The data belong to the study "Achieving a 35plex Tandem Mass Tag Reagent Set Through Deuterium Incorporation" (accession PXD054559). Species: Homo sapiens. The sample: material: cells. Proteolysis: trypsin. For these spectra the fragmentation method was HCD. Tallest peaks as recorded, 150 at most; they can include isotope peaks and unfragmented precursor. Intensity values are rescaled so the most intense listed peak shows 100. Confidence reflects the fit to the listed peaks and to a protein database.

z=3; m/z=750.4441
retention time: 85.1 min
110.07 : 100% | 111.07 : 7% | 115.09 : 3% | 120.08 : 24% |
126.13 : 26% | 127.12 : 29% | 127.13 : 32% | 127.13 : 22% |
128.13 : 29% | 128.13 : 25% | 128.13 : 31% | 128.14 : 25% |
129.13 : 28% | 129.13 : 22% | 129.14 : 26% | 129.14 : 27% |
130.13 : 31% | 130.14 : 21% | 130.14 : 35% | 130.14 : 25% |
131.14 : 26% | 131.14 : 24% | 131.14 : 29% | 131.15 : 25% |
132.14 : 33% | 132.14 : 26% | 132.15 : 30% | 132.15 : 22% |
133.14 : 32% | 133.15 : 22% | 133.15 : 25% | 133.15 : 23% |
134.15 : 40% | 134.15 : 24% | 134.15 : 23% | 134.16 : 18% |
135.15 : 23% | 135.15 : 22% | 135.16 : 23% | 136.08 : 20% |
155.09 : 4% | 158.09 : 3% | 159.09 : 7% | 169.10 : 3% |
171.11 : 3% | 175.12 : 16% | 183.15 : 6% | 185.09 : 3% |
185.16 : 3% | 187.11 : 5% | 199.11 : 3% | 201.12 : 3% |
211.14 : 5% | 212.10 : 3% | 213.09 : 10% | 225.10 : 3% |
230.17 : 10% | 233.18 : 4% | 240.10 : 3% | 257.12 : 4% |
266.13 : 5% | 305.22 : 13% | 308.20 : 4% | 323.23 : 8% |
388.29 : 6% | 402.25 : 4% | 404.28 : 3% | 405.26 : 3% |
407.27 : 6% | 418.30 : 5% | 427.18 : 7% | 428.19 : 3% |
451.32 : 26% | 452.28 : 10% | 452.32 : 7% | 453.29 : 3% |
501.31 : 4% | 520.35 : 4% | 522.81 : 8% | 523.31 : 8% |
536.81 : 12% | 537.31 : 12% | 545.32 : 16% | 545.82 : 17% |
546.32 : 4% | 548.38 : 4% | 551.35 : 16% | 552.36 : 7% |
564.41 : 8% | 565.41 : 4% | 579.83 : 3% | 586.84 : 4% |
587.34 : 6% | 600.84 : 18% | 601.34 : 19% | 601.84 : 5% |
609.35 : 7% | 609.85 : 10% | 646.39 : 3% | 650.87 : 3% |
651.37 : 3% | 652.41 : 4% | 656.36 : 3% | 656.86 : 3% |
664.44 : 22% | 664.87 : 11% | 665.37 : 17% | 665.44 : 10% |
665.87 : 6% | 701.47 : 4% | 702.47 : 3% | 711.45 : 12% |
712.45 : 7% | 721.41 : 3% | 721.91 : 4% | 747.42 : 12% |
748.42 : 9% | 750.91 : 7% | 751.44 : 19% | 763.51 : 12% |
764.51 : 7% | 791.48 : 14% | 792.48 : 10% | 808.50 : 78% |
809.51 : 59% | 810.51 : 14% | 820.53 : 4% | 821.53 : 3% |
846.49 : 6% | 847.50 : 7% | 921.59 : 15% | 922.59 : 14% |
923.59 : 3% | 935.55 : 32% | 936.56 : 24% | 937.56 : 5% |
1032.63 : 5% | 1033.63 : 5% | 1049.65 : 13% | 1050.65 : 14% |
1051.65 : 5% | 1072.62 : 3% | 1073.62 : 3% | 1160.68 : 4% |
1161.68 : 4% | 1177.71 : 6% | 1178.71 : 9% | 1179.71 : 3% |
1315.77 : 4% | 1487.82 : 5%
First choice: [TMTpro]-FVLVGDHQQLPPLVLNR [confident]
Mods: a TMTpro tag on the N-terminus
Elemental formula: C98[13C]7H170N26[15N]2O26
Intensity explained: 82%
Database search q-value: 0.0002
From protein: DNA replication ATP-dependent helicase/nuclease DNA2 (DNA2, P51530)
Organism: Homo sapiens
Measured neutral mass: 2248.310 Da
Residues the ladder does not order: P12-L13, L15-N16
Peak identities:
175.12,y1
402.25,y3
501.31,y4
711.45,y6
808.50,y7
921.59,y8
1049.65,y9
1177.71,y10
452.28,b1
551.35,b2
664.44,b3
763.51,b4
820.53,b5
935.55,b6
1072.62,b7
536.81,b7^2
600.84,b8^2
664.87,b9^2
721.41,b10^2
158.09,y1-NH3
791.48,y7-NH3
1160.68,y10-NH3
656.36,b9-NH3^2
183.15,internal-LP-CO
211.14,internal-LP
257.12,internal-QQ
266.13,internal-HQ
308.20,internal-LPP
407.27,internal-PPLV
520.35,internal-PPLVL
110.07,imm(H)
120.08,imm(F)
305.22,tag ion
126.13,reporter ion
127.12,reporter ion
127.13,reporter ion
127.13,reporter ion
128.13,reporter ion
128.13,reporter ion
128.13,reporter ion
128.14,reporter ion
129.13,reporter ion
129.13,reporter ion
129.14,reporter ion
129.14,reporter ion
130.13,reporter ion
130.14,reporter ion
130.14,reporter ion
130.14,reporter ion
131.14,reporter ion
131.14,reporter ion
131.14,reporter ion
131.15,reporter ion
132.14,reporter ion
132.14,reporter ion
132.15,reporter ion
132.15,reporter ion
133.14,reporter ion
133.15,reporter ion
133.15,reporter ion
133.15,reporter ion
134.15,reporter ion
134.15,reporter ion
134.15,reporter ion
134.16,reporter ion
135.15,reporter ion
135.15,reporter ion
135.16,reporter ion
111.07,imm(H) M+1
453.29,b1 M+1
537.31,b7^2 M+1
552.36,b2 M+1
601.34,b8^2 M+1
601.84,b8^2 M+2
665.37,b9^2 M+1
665.44,b3 M+1
665.87,b9^2 M+2
712.45,y6 M+1
721.91,b10^2 M+1
764.51,b4 M+1
792.48,y7-NH3 M+1
809.51,y7 M+1
810.51,y7 M+2
821.53,b5 M+1
922.59,y8 M+1
923.59,y8 M+2
936.56,b6 M+1
937.56,b6 M+2
1050.65,y9 M+1
1051.65,y9 M+2
1073.62,b7 M+1
1161.68,y10-NH3 M+1